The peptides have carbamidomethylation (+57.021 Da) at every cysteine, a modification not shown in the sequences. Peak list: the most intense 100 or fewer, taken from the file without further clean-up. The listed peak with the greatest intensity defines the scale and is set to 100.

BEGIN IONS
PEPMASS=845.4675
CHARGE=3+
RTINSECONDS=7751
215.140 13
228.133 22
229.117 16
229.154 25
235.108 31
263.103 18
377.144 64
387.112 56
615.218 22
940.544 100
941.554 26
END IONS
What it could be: {"DFNLPAALETPVLNVPQLDLQVK": "low"}
Measured neutral mass: 2533.381 Da
Fragment annotation: 940.544 y8, 377.144 b3, 235.108 a2, 941.554 y8 iso1, 229.154 y2-NH3, 228.133 int(NL), 263.103 b2, 229.117 int(LD)

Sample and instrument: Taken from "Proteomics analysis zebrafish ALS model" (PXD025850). The sample analysed here came from Danio rerio. Conditions of this sample: material: whole larvae; time: 6 days post fertilization. Proteins were proteolysed with trypsin. What were the spectra measured on? Q Exactive.